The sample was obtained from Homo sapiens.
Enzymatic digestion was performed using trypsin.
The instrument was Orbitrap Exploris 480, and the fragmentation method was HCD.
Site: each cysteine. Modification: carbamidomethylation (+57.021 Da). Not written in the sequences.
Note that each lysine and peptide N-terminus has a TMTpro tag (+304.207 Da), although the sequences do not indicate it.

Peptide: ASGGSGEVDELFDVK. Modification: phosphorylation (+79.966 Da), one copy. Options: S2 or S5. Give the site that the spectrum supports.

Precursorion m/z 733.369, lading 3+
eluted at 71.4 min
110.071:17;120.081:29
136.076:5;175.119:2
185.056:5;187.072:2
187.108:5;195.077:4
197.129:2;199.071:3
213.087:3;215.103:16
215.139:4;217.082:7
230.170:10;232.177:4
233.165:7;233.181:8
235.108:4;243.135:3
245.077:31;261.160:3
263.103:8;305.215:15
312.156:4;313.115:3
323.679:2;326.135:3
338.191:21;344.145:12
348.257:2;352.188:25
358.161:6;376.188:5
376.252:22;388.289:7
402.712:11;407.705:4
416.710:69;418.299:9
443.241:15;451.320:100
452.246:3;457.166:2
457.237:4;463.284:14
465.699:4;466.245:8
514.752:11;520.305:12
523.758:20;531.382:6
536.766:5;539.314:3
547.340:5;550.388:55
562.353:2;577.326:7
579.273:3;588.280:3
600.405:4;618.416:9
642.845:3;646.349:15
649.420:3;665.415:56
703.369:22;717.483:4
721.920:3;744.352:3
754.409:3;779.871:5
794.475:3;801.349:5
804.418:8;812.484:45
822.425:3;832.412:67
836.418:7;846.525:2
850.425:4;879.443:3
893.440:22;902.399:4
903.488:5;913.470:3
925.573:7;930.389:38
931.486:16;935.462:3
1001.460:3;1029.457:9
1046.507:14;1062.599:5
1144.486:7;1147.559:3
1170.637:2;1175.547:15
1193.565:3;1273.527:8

A modification at S5 accounts for b3 at 520.305 and b4 at 577.326, whereas one at S2 does not. The site is S5: ASGGS(ph)GEVDELFDVK.

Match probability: 0.99
Explained peaks:
120.081 Imm-F
187.072 int(GE)
187.108 int(VD-CO)
215.103 int(VD)
215.139 int(EL-CO)
217.082 int(DE-CO)
233.165 int(LF-CO)
235.108 int(FD-CO)
243.135 int(EL)
245.077 int(DE)
261.160 int(LF)
263.103 int(FD)
305.215 whole tag
326.135 int(EVD-H2O)
344.145 int(EVD)
348.257 a1
358.161 int(DEL)
376.188 int(LFD)
376.252 b1
451.320 y1
463.284 b2
520.305 b3
550.388 y2
577.326 b4
579.273 y13+++
646.349 b5-H3PO4
665.415 y3
703.369 b6-H3PO4
794.475 y4-H2O
801.349 b6
812.484 y4
832.412 b7-H3PO4
902.399 a7
925.573 y5
930.389 b7
931.486 b8-H3PO4
1001.460 a8
1029.457 b8
1046.507 b9-H3PO4
1144.486 b9
1175.547 b10-H3PO4
1273.527 b10